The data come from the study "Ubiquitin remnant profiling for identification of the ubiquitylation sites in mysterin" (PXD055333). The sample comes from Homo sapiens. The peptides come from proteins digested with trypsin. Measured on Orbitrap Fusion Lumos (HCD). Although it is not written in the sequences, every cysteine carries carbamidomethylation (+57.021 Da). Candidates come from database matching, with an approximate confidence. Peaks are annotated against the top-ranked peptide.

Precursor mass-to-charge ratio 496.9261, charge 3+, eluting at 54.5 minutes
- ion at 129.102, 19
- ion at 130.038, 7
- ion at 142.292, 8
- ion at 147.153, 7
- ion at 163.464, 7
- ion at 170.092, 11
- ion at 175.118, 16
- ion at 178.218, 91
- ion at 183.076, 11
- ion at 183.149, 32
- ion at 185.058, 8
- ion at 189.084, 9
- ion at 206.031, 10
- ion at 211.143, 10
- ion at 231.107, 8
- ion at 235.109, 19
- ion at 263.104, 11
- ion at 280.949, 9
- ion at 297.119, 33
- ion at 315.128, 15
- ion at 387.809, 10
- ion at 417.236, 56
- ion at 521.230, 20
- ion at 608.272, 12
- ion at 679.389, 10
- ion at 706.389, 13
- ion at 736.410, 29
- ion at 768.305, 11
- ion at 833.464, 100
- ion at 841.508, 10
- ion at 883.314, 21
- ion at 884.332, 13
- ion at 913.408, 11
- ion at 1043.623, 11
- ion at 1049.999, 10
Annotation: y1 +R (175.12); y4 +YK(gg)V (679.39); y5 +G (736.41); y6 +P (833.46); y6++ (417.24); b3 +EAN (315.13); b2-H2O (183.08); b3-H2O (297.12)
Potential peptides: {"EANMPLPGYK(gg)VR": "fairly high, 90%"}
Mods: a diglycine remnant of ubiquitin on K10 | Molecular formula: C65H105N19O19S | Matched intensity: 40% | Source protein: Plastin-3 (PLS3, P13797) | Position in protein: 43-54 | Precursor neutral mass: 1487.756 Da | Order taken from the database: E1-N3, M4-L6, Y9-V11